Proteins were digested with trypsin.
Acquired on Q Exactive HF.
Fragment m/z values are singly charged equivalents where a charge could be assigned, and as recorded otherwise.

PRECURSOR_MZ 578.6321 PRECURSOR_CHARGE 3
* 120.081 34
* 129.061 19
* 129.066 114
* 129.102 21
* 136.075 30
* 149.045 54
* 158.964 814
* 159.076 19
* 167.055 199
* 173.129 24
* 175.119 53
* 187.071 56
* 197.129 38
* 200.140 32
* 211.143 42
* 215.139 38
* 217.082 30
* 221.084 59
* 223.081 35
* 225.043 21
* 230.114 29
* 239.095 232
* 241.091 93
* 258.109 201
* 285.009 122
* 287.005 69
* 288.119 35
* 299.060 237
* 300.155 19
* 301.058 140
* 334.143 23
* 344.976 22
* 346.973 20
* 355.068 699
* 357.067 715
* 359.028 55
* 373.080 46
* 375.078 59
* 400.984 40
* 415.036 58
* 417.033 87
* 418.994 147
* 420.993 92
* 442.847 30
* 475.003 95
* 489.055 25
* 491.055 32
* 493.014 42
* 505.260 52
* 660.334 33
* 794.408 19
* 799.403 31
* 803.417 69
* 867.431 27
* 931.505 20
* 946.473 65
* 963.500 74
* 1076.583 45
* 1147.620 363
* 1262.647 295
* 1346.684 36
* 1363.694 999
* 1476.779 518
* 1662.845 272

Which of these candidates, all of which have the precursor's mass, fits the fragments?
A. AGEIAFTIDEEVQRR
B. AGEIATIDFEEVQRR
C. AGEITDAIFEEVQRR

C fits best. Matching the b and y ions to the spectrum gives 7 for A, 8 for B and 11 for C.

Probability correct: 99%
Fragment ions: imm(F) = 120.081; b2 = 129.066; y1 = 175.119; a3 = 230.114; b3 = 258.109; internal-TDA = 288.119; internal-GEI = 300.155; y13-H2O++ = 794.408; y6-NH3 = 799.403; y13++ = 803.417; y7-NH3 = 946.473; y7 = 963.500; y8 = 1076.583; y9 = 1147.620; y10 = 1262.647; y11 = 1363.694; y12 = 1476.779; y14 = 1662.845